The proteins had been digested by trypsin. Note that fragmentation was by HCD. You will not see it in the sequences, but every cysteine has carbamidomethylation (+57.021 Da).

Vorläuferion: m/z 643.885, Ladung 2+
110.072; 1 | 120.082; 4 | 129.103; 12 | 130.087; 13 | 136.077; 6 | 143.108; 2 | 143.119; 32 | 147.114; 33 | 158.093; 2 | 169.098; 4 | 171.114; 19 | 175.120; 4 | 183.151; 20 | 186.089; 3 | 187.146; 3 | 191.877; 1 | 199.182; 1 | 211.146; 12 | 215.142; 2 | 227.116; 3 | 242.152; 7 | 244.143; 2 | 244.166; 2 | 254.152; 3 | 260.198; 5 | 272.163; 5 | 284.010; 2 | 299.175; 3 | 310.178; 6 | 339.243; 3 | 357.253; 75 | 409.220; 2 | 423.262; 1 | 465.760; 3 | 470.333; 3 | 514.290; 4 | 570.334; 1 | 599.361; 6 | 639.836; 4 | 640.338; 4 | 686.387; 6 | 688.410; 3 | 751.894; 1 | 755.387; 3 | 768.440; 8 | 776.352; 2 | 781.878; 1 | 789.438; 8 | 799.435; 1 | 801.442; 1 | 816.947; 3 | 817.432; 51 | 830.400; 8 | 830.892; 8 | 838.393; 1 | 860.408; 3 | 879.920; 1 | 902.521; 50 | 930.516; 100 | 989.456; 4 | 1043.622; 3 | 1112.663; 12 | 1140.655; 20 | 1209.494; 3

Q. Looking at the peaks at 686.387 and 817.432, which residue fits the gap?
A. Between the peaks lies a gap of 131.045, matching methionine (M), for which the residue mass is 131.040.

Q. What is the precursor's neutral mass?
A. 1285.755 Da. Working: subtract the proton mass 1.00728 from the m/z, then multiply by 2.

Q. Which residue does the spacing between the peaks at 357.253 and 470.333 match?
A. That is a gap of 113.080, so it matches leucine or isoleucine (L/I) (residue mass 113.084).

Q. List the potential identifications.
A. SRLLESMIPIK
Estimated probability: 99%

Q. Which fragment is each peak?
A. 129.103 (y1-H2O); 130.087 (y1-NH3); 147.114 (y1); 183.151 (int IP-CO); 211.146 (int IP); 227.116 (b2-NH3); 244.143 (b2); 260.198 (y2); 339.243 (y3-H2O); 357.253 (y3); 409.220 (b7(2+)); 465.760 (b8(2+)); 470.333 (y4); 514.290 (b9(2+)); 599.361 (b5); 686.387 (b6); 688.410 (y6); 789.438 (a7); 799.435 (y7-H2O); 817.432 (b7); 902.521 (a8); 930.516 (b8); 1043.622 (y9); 1112.663 (a10); 1140.655 (b10)

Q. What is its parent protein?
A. Protein YIPF3 (YIPF3, Q9GZM5), residues 131 to 141.

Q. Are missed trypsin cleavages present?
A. Yes; the enzyme missed 1, after R2.

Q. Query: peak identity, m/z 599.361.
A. That peak, m/z 599.361, is b5: the first 5 residues (SRLLE), charge 1+.